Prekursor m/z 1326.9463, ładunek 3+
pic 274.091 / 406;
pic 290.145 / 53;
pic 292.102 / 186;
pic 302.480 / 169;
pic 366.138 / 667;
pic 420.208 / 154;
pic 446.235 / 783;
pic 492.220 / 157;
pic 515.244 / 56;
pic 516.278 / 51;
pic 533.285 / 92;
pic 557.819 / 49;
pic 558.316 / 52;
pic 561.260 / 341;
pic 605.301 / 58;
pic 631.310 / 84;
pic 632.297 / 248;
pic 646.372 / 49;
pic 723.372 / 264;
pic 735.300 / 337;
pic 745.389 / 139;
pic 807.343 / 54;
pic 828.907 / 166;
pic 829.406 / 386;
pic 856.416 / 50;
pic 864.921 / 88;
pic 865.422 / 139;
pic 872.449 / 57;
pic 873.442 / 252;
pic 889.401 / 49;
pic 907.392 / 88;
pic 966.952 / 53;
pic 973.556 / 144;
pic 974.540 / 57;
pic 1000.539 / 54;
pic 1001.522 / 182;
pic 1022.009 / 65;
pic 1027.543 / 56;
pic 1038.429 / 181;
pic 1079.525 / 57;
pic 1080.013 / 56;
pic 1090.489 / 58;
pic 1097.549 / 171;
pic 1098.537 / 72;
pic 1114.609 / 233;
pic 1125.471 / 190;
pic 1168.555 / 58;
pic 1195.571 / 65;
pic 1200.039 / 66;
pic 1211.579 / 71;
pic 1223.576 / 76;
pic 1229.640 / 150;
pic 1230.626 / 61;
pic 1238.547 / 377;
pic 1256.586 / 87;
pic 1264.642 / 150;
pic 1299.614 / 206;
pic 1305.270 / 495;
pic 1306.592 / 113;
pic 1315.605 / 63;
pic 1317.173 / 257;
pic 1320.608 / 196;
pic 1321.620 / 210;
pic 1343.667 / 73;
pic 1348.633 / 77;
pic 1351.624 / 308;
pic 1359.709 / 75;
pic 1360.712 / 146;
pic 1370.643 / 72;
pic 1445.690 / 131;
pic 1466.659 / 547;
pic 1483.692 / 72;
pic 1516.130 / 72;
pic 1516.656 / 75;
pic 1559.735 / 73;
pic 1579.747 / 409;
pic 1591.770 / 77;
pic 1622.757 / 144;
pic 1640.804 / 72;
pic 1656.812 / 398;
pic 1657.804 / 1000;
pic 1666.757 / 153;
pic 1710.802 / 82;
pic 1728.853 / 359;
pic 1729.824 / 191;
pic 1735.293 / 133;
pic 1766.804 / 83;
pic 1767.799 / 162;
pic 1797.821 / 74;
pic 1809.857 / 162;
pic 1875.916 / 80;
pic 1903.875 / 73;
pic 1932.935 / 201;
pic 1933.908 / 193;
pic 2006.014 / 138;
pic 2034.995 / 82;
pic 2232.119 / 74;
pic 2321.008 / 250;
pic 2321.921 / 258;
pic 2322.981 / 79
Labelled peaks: 1657.804 y15 | 446.235 y4 | 1466.659 b13 | 1305.270 precursor-CH4SO^3+ | 1579.747 b14 | 829.406 y15^2+ | 1238.547 b11 | 1728.853 y16 | 561.260 y5 | 735.300 b6 | 1351.624 b12 | 723.372 y13^2+ | 873.442 y8 | 2321.008 b21 | 632.297 y6 | 1114.609 y10 | 1932.935 y18 | 1320.608 precursor-H2O^3+ | 1125.471 b10 | 1001.522 y9 | 1038.429 b9 | 492.220 b4 | 1666.757 b15 | 1229.640 y11 | 865.422 y16^2+ iso1 | 745.389 y7 | 1735.293 y32-NH3^2+ | 907.392 b8 | 864.921 y16^2+ | 1256.586 y23^2+ | 1766.804 b32^2+ | 1710.802 y16-H2O | 1875.916 y17 | 1370.643 y25^2+ | 1640.804 y15-NH3 | 1200.039 y22^2+ | 966.952 y18^2+ | 290.145 y2 | 558.316 y10^2+ iso1 | 856.416 y8-NH3 | 557.819 y10^2+
Call: YRGDQDATMSILDISM(ox)MTGFAPDTDDLKQLAN(deam)GVDR as its M+1 isotope, probability 90%
Mods: oxidation on M16 and deamidation on N32 | Elemental formula: C166H265N45O62S3 | Calculated monoisotopic mass: 3976.8129 Da | Explained intensity: 56% | Source protein: Complement C3 (C3, P01024) | Position in protein: 1392-1427 | Taxon: Homo sapiens | Neutral mass: 3977.817 Da (M+1 peak) | Order not fixed by the main ion series: Y1-D4, Q5-D6, A7-T8, M16-T18, P22-D23, T24-D25, G33-V34, D35-R36

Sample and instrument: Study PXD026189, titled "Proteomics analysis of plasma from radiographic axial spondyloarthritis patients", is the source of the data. Organism: Homo sapiens. Experimental condition: material: depleted plasma; time: baseline; treatment: none (pre-treatment); clinical group: axial spondyloarthritis, non-responder. Digest: trypsin. The spectra were recorded on Q Exactive HF.